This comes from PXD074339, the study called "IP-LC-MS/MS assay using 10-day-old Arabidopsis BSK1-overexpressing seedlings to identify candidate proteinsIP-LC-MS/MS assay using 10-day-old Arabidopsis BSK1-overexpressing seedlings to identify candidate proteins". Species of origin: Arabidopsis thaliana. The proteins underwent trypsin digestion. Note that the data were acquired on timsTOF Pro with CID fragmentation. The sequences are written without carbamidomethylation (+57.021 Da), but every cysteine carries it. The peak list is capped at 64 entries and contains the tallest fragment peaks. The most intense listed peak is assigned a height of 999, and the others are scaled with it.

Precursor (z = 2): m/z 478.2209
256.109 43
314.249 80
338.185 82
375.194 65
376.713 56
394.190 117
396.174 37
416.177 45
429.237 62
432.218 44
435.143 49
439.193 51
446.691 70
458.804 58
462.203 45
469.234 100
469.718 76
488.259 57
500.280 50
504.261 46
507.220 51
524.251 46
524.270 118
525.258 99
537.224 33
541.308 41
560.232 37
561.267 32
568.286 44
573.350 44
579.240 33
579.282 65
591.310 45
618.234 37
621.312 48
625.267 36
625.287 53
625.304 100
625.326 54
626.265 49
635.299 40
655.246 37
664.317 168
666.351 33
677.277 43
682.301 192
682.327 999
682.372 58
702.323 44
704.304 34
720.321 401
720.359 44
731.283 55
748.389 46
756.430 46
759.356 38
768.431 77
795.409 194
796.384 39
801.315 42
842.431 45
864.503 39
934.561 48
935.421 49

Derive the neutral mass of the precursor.
954.427 Da = 2 × (m/z − 1.00728).

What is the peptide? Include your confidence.
CLGTGEYR (almost certain)

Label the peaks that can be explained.
256.109 = b_2-H2O; 338.185 = y_2; 469.718 = precursor-NH3^2; 507.220 = y_4-NH3; 524.251 = y_4; 625.287 = y_5; 664.317 = y_6-H2O; 682.327 = y_6; 795.409 = y_7